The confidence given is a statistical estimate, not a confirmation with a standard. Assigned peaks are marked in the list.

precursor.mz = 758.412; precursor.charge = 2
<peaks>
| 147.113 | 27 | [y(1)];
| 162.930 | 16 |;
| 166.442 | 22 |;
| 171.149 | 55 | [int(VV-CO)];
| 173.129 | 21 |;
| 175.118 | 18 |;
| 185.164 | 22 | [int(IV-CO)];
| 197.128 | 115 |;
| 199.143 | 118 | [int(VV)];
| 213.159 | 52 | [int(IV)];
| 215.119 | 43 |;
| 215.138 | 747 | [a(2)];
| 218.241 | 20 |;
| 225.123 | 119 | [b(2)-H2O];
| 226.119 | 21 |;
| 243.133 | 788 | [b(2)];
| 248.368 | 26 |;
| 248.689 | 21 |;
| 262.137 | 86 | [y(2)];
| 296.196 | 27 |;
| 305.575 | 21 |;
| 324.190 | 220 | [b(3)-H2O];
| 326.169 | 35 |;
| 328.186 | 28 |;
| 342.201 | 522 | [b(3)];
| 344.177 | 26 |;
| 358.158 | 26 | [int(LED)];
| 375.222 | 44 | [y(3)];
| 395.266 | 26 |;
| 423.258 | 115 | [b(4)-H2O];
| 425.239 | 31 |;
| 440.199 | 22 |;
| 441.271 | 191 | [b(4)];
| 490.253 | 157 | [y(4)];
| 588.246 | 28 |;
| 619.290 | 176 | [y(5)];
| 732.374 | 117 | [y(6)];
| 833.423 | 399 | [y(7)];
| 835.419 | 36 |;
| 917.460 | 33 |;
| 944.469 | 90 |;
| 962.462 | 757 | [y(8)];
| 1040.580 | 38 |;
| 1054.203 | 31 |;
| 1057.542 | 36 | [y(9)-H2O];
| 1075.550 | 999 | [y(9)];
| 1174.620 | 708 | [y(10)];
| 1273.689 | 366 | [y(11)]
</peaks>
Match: EIVVLETLEDIDK
Match probability: 0.99
Next best: none
Modified residues: none
Elemental formula: C67H114N14O25
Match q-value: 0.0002

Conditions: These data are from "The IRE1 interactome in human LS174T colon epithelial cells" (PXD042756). The sample derives from Homo sapiens. Doxycycline-induced IRE1-FLAG pulldown with anti-FLAG on streptavidin beads, on-bead trypsin digestion, Q Exactive Orbitrap LC-MS, label-free quantification. Sample conditions: strain: LS174T; material: colon epithelial cell line. Digested with trypsin. What were the spectra measured on? Q Exactive. These are deconvoluted peaks, so an ion of higher charge, the precursor included, can appear at its 1+ m/z.